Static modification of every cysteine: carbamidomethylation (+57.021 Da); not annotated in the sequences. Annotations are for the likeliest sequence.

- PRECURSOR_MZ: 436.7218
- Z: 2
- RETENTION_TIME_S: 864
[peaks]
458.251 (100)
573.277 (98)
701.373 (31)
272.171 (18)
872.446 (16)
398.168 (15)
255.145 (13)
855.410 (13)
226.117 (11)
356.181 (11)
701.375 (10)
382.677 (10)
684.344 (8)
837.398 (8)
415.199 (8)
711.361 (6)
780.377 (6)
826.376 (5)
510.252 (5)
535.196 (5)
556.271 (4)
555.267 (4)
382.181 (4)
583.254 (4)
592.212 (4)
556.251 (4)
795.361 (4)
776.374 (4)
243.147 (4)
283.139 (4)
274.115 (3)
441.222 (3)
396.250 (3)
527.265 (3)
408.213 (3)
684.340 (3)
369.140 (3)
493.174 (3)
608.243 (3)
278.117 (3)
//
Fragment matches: y2 272.171, y3 458.251, y4 573.277, y5 701.373, y6^2+ 408.213, b4 415.199, y2-NH3 255.145, y3-NH3 441.222, y4-H2O 555.267, y4-NH3 556.251, y5-NH3 684.344, b3-NH3 283.139, b4-NH3 398.168, b5-H2O 583.254, internal-NK 243.147, internal-KDWP 527.265
Call: GNKDWPR
Conf.: 0.99
Close rivals: none in contention
Modified residues: none; Matched intensity: 68%; Protein: TsaA-like domain-containing protein (CCNA_00119, A0A0H3C592); Residues: 74-80; Precursor neutral mass: 871.429 Da; Order not shown by the fragments: P6-R7

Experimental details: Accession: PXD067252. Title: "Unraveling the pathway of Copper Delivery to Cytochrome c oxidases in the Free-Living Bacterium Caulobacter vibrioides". The sample analysed here came from Caulobacter vibrioides NA1000. Experimental condition: strain: NA1000; material: whole cells. Enzyme: trypsin. The mass spectrometer was timsTOF Pro.